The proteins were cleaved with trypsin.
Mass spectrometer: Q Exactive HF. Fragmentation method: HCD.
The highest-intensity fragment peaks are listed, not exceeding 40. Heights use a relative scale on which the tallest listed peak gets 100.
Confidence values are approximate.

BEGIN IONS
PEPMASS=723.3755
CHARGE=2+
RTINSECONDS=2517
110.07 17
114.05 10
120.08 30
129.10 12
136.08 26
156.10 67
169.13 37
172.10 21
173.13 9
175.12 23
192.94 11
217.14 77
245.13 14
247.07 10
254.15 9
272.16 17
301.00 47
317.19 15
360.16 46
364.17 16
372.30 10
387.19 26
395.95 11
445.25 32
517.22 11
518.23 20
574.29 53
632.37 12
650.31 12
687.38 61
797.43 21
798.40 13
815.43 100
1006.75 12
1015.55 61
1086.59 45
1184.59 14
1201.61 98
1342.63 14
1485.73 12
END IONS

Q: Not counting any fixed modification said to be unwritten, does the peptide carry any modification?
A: Yes, record lactylation on K5.

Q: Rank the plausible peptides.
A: IMDAK[Lactyl]QIEQAAR (prob. 90%)

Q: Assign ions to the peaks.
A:
175.12  y1
217.14  a2
245.13  b2
247.07  int. MD
272.16  int. AK[Lactyl]
317.19  y3
360.16  b3
387.19  int. DAK[Lactyl]
445.25  y4
518.23  int. MDAK[Lactyl]
574.29  y5
687.38  y6
797.43  y7-H2O
798.40  y7-NH3
815.43  y7
1015.55  y8
1086.59  y9
1184.59  y10-NH3
1201.61  y10

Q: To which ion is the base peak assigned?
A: The peak at m/z 815.43 comes from y7, that is, the last 7 residues (QIEQAAR), charge 1+.

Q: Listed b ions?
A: b2 and b3.

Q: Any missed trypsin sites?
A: Missed cleavages: none.